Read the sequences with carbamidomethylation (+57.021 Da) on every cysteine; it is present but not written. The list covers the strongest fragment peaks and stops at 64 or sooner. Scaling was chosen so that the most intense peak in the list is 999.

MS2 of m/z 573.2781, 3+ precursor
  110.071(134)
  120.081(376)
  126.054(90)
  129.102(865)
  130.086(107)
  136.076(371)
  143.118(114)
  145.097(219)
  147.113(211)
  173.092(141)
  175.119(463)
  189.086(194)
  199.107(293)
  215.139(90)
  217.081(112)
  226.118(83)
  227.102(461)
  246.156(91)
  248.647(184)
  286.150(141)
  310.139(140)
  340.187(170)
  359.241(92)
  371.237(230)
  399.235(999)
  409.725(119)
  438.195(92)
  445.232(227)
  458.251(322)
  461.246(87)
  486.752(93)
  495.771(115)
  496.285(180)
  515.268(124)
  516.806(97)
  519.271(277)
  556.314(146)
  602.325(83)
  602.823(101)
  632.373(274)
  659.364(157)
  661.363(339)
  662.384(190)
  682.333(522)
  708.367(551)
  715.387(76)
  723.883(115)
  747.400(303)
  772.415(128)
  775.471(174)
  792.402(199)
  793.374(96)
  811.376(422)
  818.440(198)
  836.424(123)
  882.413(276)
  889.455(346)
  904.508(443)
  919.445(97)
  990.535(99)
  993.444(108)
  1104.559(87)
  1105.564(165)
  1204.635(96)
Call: RELPPDQAEYCIAR
Match probability: 90%
Modifications: only the fixed ones; Chemical formula: C73H116N22O24S; Precursor error: -7.5 ppm; Bonds covered: 11 of 13; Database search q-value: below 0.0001
Ion assignments: 136.076 (imm(Y)), 175.119 (y_1), 246.156 (y_2), 248.647 (b_4^2+), 286.150 (b_2), 310.139 (internal PPD), 340.187 (internal ELP), 359.241 (y_3), 371.237 (a_3), 399.235 (b_3), 438.195 (internal PPDQ), 445.232 (b_8-18^2+), 496.285 (b_4), 519.271 (y_4), 682.333 (y_5), 708.367 (b_6), 811.376 (y_6), 836.424 (b_7), 882.413 (y_7), 889.455 (b_8-18), 993.444 (y_8-17)

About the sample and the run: Material from Mus musculus was analysed. Protease for the digest: trypsin. Spectra were acquired by HCD fragmentation; the instrument was Orbitrap Exploris 480.